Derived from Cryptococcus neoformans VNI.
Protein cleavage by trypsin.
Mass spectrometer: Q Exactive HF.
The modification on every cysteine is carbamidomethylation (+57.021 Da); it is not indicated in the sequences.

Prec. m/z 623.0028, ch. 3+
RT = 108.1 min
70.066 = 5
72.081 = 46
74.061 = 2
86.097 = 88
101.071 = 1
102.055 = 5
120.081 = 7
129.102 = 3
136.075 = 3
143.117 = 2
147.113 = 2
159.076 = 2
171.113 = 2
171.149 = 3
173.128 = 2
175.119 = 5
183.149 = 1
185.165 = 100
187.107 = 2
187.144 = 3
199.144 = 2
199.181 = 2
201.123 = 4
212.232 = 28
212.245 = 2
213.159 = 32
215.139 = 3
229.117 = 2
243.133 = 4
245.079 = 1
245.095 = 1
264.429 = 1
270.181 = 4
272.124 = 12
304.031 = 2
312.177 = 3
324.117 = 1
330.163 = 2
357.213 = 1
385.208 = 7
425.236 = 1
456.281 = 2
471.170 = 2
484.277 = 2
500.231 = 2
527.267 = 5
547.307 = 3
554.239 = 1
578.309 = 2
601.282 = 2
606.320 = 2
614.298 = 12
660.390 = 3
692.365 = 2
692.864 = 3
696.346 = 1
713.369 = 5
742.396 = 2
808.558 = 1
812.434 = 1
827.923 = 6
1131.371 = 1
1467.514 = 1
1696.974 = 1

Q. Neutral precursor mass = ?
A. Neutral mass: 1865.987 Da; formula: (m/z − 1.00728) × 3.

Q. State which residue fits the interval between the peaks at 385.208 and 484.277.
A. Subtraction gives 99.069, which matches the residue mass of valine (V) (99.068).

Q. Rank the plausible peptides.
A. LVGDVLDTLEVVSSQHR (confidence 0.99)

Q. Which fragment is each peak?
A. Imm-V at 72.08; Imm-T at 74.06; Imm-L/I at 86.10; Imm-Q at 101.07; Imm-E at 102.06; internal-VV-28 at 171.15; y1 at 175.12; a2 at 185.17; internal-VS at 187.11; internal-TL-28 at 187.14; internal-VV at 199.14; internal-LD-28 at 201.12; b2 at 213.16; internal-TL at 215.14; internal-LD at 229.12; internal-LE at 243.13; b3 at 270.18; internal-VGD at 272.12; y2 at 312.18; internal-LDT at 330.16; a4 at 357.21; b4 at 385.21; a5 at 456.28; b5 at 484.28; y4 at 527.27; y10^2 at 578.31; y5 at 614.30; y12^2 at 692.37; y6-17 at 696.35; y6 at 713.37; y7 at 812.43; y15^2 at 827.92

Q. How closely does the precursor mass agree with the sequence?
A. The m/z should be 623.0022 in theory, so the error is +1.0 ppm.

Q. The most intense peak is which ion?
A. m/z 185.165 is due to a2, that is, the first 2 residues (LV), charge 1+, minus CO.